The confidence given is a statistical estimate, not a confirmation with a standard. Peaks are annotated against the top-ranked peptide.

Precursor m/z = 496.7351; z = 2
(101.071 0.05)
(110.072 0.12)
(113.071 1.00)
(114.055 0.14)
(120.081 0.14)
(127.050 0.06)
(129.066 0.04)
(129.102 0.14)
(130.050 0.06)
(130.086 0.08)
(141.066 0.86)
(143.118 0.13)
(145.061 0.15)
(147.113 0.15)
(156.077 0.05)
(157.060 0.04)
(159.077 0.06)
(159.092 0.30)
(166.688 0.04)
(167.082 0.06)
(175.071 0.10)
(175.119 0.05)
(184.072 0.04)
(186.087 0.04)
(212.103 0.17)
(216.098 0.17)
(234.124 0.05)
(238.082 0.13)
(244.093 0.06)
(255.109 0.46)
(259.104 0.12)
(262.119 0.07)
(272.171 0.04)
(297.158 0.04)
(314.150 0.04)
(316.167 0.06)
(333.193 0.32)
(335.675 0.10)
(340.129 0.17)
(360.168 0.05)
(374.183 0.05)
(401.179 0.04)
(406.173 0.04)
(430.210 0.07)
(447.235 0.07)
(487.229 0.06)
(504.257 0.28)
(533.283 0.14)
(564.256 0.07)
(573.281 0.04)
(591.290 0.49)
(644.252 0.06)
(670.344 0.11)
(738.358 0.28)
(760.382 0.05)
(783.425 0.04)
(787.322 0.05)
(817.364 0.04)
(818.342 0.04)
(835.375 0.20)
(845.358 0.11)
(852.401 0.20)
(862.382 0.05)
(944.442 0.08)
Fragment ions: 113.071 = a1, 120.081 = F immonium, 127.050 = internal SG-18, 129.102 = y1-18, 130.086 = y1-17, 141.066 = b1, 145.061 = internal SG, 147.113 = y1, 159.092 = W immonium, 234.124 = internal NF-28, 238.082 = b2-17, 255.109 = b2, 259.104 = internal SGN, 262.119 = internal NF, 316.167 = y2-17, 333.193 = y2, 374.183 = a3, 406.173 = internal NFSG, 430.210 = y3-17, 447.235 = y3, 487.229 = y4-17, 504.257 = y4, 573.281 = y5-18, 591.290 = y5, 738.358 = y6, 835.375 = y7-17, 852.401 = y7
Best hit: [Carbamyl]-PNFSGNWK - secure
Modifications: carbamylation on the N-terminus
Protein's organism: Homo sapiens
Precursor neutral mass: 991.456 Da
Residues the ladder does not order: none

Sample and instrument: Origin (species): Homo sapiens. Sample conditions: clinical group: histologically normal; time: adult; material: esophagus; extract: basic reversed-phase peptide fractionation; method: basic reversed-phase fractionation, LTQ Orbitrap Velos; fraction: 06. Protease for the digest: trypsin. Fragmentation was done with HCD.